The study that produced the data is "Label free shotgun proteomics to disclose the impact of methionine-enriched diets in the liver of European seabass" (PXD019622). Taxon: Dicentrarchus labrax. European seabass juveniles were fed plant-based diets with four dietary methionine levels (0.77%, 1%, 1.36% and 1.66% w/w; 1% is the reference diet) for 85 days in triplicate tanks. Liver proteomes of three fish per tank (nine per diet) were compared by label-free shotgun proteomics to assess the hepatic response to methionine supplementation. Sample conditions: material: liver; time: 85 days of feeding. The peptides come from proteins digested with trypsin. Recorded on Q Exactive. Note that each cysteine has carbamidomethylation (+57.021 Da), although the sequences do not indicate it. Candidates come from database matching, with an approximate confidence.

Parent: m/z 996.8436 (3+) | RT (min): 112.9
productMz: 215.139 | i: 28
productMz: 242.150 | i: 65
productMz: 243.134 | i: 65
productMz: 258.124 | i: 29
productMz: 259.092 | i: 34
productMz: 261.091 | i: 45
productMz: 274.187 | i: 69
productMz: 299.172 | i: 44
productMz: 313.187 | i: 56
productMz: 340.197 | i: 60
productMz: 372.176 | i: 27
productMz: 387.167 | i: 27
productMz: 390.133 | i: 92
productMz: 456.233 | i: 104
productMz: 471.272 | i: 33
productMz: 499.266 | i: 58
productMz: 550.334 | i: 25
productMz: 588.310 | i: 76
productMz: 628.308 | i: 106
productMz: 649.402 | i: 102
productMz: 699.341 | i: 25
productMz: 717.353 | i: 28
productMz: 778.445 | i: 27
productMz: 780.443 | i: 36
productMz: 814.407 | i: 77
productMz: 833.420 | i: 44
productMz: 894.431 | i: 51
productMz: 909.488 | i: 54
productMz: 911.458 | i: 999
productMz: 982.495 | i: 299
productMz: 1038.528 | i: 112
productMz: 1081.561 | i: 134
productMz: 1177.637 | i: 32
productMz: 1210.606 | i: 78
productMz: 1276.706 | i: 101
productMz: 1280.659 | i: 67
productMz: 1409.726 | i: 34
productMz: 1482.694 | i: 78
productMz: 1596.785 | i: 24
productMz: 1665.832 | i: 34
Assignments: {"y2 +VR": 274.187, "y5 +ANE": 588.310, "y6 +E": 717.353, "y7 +P": 814.407, "y8 +P": 911.458, "y8^2": 456.233, "y9 +A": 982.495, "y10 +V": 1081.561, "y11 +E": 1210.606, "b3 +AAV": 242.150, "b4 +A": 313.187, "b5 +W": 499.266, "b6 +E": 628.308, "b11": 1177.637, "b12 +V": 1276.706, "b15 +MEE": 1665.832, "b15^2": 833.420, "y6-H2O": 699.341, "y8-NH3": 894.431, "a5": 471.272, "EI-CO internal": 215.139, "EI internal": 243.134, "AW internal": 258.124, "EE internal": 259.092, "ME internal": 261.091, "PNK internal": 340.197, "EEI internal": 372.176, "AWE internal": 387.167, "MEE internal": 390.133, "PNKPL internal": 550.334, "PNKPLV internal": 649.402}
Candidate: AAVAWEPNKPLVMEEIEVAPPEANEVR (high)
Monoisotopic mass: 2987.5063 Da
Bond coverage: 15 of 26
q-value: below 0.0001
Protein: Enoyl reductase (ER) domain-containing protein (LOC127357745, A0A8P4GNS5)
Neutral mass: 2987.509 Da
Residues whose order the peaks leave open: A1-V3, P7-L11, M13-E15, A23-E25, V26-R27